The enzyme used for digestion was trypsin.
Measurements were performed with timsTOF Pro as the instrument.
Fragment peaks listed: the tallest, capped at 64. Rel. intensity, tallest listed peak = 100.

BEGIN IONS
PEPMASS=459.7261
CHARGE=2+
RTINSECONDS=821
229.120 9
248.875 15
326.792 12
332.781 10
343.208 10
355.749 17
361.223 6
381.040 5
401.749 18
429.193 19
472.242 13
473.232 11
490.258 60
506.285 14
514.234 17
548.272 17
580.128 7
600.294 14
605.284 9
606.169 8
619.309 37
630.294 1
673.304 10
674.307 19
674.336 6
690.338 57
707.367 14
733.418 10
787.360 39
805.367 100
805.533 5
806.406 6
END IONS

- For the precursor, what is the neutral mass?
  Evaluating 2 × (m/z − 1.00728) gives 917.438 Da.

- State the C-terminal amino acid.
  R, that is, arginine.

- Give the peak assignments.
  y3 +VSR at 361.223, y4 +E at 490.258, y5 +E at 619.309, y6 +A at 690.338, y7 +D at 805.367, b2 +LD at 229.120, b4 +AE at 429.193, y3-H2O at 343.208, y4-NH3 at 473.232, y6-NH3 at 673.304, y7-H2O at 787.360

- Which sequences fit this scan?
  * LDAEEVSR: 0.99

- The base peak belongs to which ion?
  m/z 805.367 = y7; the last 7 residues (DAEEVSR), charge 1+.

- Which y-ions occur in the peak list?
  y3, y4, y5, y6 and y7.